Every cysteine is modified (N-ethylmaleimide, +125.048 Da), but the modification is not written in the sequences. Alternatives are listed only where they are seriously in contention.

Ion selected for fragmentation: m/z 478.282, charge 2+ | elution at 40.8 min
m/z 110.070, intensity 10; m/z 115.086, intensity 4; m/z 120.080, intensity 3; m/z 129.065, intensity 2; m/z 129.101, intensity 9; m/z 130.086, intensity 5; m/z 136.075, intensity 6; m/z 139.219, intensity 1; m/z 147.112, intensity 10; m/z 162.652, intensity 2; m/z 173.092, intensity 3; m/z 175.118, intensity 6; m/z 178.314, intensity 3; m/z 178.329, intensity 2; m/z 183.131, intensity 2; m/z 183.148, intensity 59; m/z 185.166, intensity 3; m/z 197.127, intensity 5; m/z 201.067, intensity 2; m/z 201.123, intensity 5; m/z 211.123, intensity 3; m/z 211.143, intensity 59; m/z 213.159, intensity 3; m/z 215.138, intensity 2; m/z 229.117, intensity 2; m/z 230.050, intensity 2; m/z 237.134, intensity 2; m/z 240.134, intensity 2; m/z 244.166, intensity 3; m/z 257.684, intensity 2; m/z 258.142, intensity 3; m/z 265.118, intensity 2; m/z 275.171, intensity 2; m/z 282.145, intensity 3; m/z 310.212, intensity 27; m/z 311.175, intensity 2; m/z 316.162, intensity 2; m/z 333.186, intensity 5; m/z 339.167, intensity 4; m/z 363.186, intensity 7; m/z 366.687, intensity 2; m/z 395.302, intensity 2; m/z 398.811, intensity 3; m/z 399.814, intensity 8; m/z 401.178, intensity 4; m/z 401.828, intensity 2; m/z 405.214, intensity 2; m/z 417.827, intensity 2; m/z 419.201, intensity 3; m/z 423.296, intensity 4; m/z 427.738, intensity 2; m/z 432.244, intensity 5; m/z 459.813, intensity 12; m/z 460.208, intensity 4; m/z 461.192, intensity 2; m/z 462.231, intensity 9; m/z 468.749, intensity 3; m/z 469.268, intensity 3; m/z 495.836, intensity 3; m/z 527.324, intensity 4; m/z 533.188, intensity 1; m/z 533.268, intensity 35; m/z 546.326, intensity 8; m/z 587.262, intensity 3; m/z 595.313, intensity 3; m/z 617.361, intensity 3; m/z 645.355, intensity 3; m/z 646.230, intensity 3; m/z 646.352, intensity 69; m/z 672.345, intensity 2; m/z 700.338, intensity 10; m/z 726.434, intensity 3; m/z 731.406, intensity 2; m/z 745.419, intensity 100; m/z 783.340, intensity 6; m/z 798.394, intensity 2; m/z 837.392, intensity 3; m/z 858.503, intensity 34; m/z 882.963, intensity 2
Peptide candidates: {"PLVLAESAR": "99%"}
Molecular formula: C42H74N12O13; Measured neutral mass: 954.549 Da; Residues the ladder does not order: S7-A8
Peak annotations: 175.118 y1+; 183.148 a2+; 185.166 int(LV-CO); 211.143 b2+; 213.159 int(LV); 310.212 b3+; 316.162 y3-NH3+; 333.186 y3+; 395.302 a4+; 423.296 b4+; 462.231 y4+; 533.268 y5+; 646.352 y6+; 745.419 y7+; 858.503 y8+

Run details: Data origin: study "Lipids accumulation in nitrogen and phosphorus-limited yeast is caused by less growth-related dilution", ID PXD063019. Species in the dataset: Yarrowia lipolytica and Rhodotorula toruloides. Cryomilled cells lysed in SDS, reduced, NEM-alkylated, methanol-chloroform precipitated, UPS2 spiked, LysC/trypsin digested, medium-pH reverse-phase fractionated into 24 fractions; label-free DDA on nLC-1200 with Orbitrap Fusion Lumos, 90-min gradient. Experimental condition: strain: IFO0880; material: cells; method: label-free data-dependent acquisition, Orbitrap Fusion Lumos. Digestion: trypsin. For these spectra the fragmentation method was HCD.